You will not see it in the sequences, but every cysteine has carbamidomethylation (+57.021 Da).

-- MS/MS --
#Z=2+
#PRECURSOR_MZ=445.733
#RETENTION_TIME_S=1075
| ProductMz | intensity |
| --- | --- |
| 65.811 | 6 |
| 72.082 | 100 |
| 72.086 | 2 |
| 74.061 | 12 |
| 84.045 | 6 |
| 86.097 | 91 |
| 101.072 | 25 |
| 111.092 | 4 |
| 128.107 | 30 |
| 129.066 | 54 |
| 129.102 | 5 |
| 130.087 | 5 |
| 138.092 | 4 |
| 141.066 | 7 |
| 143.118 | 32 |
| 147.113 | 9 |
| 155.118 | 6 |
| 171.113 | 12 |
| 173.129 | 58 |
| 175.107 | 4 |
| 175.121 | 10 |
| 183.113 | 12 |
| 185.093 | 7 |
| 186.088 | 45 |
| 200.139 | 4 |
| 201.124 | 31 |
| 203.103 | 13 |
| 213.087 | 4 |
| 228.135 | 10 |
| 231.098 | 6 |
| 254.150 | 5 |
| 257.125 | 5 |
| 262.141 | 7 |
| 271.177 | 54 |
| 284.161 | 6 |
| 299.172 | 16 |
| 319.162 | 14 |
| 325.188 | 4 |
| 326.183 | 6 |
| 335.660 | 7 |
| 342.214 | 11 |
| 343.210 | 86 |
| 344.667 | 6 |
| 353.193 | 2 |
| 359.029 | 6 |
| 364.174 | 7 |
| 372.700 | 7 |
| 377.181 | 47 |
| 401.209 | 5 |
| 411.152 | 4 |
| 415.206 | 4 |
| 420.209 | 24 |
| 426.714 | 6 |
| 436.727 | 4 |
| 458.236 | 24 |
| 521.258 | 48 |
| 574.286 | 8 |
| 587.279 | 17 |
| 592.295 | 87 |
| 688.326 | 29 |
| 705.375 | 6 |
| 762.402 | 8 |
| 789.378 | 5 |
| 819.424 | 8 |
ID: AGGLATTGDK (prob. 99%)
Mods: none | Molecular formula: C36H63N11O15 | Explained intensity: 46% | Cleavages seen: 9 of 9 | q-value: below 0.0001 | Precursor neutral mass: 889.451 Da | Residues whose order the peaks leave open: none
Peak identities:
147.113,y1
262.141,y2
319.162,y3
420.209,y4
521.258,y5
592.295,y6
705.375,y7
353.193,y7++
762.402,y8
819.424,y9
129.066,b2
186.088,b3
299.172,b4
129.102,y1-H2O
130.087,y1-NH3
574.286,y6-H2O
372.700,y8-H2O++
401.209,y9-H2O++
101.072,a2
271.177,a4
436.727,parent-H2O++
228.135,int GGL
74.061,Imm-T
86.097,Imm-L/I

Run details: Origin (species): Mus musculus. Sample conditions: material: primary hepatocytes; genotype: liver-specific Cluh knockout. Peptides were produced with trypsin as the protease. Instrument: Q Exactive (fragmentation by HCD).